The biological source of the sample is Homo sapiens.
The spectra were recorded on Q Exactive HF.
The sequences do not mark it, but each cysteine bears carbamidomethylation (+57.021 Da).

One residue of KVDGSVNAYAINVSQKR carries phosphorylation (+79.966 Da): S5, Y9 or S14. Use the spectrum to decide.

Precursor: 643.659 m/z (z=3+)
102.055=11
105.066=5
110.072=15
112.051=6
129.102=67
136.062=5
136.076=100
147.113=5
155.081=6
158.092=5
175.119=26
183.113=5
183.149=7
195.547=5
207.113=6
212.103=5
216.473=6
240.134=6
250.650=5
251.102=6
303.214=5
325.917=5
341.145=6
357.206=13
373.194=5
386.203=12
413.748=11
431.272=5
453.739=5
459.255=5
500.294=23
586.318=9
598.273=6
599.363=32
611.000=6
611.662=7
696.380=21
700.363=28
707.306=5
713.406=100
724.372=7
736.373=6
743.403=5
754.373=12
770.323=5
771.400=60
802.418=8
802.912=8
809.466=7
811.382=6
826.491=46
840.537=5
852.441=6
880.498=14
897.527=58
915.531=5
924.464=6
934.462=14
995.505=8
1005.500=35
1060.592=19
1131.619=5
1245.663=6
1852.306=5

It is on S14, making the peptide KVDGSVNAYAINVS[+79.9663]QKR. Ion evidence (b9 at 934.462, y8 at 995.505 and b10 at 1005.500) fits S14, not Y9. What is seen for b7 at 700.363, b8 at 771.400 and b10 at 1005.500 fits S14 and does not fit S5.

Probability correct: 0.99
Fragment matches:
| m/z | ion |
|---|---|
| 713.406 | y6-H3PO4 |
| 136.076 | imm. Y |
| 771.400 | b8 |
| 897.527 | y8-H3PO4 |
| 826.491 | y7-H3PO4 |
| 1005.500 | b10 |
| 599.363 | y5-H3PO4 |
| 700.363 | b7 |
| 175.119 | y1 |
| 500.294 | y4-H3PO4 |
| 1060.592 | y9-H3PO4 |
| 934.462 | b9 |
| 357.206 | y6-H3PO4++ |
| 754.373 | b8-NH3 |
| 386.203 | b8++ |
| 413.748 | y7-H3PO4++ |
| 586.318 | b6 |
| 995.505 | y8 |
| 802.912 | y15-H3PO4++ iso1 |
| 802.418 | y15-H3PO4++ |
| 1245.663 | y11-H3PO4 |
| 611.000 | parent-H3PO4+++ |
| 924.464 | y7 |
| 811.382 | y6 |
| 598.273 | y4 |
| 1131.619 | y10-H3PO4 |
| 250.650 | y4-H3PO4++ |
| 303.214 | y2 |
| 158.092 | y1-NH3 |
| 431.272 | y3 |
| 743.403 | a8 |